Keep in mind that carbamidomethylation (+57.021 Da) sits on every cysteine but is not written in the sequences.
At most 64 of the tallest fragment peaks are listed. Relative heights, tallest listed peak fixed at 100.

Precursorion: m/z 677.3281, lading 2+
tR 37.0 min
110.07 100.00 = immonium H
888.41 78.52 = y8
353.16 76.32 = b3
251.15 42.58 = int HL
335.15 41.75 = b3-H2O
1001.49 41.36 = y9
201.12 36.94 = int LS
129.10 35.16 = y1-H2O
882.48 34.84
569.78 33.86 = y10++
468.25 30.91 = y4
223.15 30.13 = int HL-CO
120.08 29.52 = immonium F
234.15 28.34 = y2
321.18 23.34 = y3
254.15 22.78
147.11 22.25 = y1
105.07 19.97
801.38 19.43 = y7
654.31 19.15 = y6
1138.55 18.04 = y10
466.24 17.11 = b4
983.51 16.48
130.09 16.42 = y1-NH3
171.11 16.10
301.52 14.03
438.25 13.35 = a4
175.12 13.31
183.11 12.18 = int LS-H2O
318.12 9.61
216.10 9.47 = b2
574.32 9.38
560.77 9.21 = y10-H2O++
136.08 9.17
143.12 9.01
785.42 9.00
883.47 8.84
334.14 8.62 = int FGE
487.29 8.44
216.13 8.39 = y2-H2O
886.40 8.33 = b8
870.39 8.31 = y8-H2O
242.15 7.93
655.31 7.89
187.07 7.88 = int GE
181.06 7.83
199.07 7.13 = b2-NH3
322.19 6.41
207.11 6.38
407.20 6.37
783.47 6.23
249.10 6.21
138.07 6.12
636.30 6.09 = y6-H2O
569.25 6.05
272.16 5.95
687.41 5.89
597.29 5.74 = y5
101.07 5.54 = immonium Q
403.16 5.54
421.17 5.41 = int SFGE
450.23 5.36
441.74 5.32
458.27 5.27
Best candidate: SQHLSFGEFSSK
How sure: 99%
Not ruled out: none
Modified residues: none | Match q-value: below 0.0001 | Protein: Phosphoserine aminotransferase (serC, A0ABY6I9B9) | Residues: 95-106 | Measured neutral mass: 1352.642 Da | Stretches of unproven order: S1-Q2
Another precursor seems to contribute: ASLVTPGGVNSPVR, charge 2, m/z 677.38; its peaks: 175.12 y1, 272.16 b3, 458.27 y4, 882.48 y9, 983.51 b11

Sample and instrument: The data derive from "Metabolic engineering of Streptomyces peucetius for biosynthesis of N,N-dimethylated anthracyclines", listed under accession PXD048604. organism=Streptomyces peucetius subsp. caesius. Protein digestion was performed with trypsin. The measurements used Q Exactive HF as the mass spectrometer and HCD for fragmentation.